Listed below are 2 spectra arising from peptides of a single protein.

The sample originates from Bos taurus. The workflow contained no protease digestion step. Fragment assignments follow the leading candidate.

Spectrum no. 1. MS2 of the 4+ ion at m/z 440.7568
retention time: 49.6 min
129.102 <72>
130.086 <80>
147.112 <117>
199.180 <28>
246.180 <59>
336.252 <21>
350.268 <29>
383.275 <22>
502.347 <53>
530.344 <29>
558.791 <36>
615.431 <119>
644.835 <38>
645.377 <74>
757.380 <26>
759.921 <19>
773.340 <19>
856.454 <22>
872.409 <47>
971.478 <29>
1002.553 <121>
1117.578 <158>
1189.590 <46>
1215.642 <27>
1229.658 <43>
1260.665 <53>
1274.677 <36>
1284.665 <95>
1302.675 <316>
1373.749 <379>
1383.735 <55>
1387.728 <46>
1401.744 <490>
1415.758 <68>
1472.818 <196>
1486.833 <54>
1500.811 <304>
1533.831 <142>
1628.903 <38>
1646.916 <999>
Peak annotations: {"y(1)-18": 129.10, "y(1)-17": 130.09, "y(1)": 147.11, "a(2)": 199.18, "y(2)": 246.18, "b(3)": 383.28, "a(4)": 502.35, "b(4)": 530.34, "y(9)": 1002.55, "y(10)": 1117.58, "b(10)": 1229.66, "b(12)": 1415.76, "y(13)": 1533.83, "y(14)-18": 1628.90, "y(14)": 1646.92}
Putative peptide: ILRFLDAERDVSVVK (prob. 0.99)

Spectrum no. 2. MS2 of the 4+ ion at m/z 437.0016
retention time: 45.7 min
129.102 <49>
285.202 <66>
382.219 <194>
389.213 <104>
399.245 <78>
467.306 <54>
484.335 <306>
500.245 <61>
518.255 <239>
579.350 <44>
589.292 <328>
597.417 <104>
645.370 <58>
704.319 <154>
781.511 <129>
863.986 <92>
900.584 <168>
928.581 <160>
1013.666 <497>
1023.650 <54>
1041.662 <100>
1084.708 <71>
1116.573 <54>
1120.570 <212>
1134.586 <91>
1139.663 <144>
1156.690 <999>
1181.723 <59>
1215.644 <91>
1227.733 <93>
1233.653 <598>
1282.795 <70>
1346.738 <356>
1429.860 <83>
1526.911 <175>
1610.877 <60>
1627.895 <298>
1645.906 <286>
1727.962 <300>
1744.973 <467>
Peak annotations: {"b(2)": 285.20, "b(3)-17": 382.22, "y(3)": 389.21, "b(3)": 399.25, "y(4)-18": 500.25, "y(4)": 518.26, "y(5)": 589.29, "y(6)": 704.32, "b(6)": 781.51, "a(7)": 900.58, "b(7)": 928.58, "a(8)": 1013.67, "b(8)-18": 1023.65, "b(8)": 1041.66, "y(9)": 1120.57, "b(9)-17": 1139.66, "b(9)": 1156.69, "y(10)-18": 1215.64, "b(10)": 1227.73, "y(10)": 1233.65, "y(11)": 1346.74, "b(13)-17": 1610.88, "b(13)": 1627.90, "p": 1744.97}
Putative peptide: RKNILRFLDAERDV (prob. 0.99)

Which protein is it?
CMP-N-acetylneuraminate-poly-alpha-2,8-sialyltransferase (ST8SIA4, Q6ZXC9).

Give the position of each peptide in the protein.
RKNILRFLDAERDV (82-95), ILRFLDAERDVSVVK (85-99).

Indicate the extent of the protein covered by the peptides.
5% (18 of 359 residues).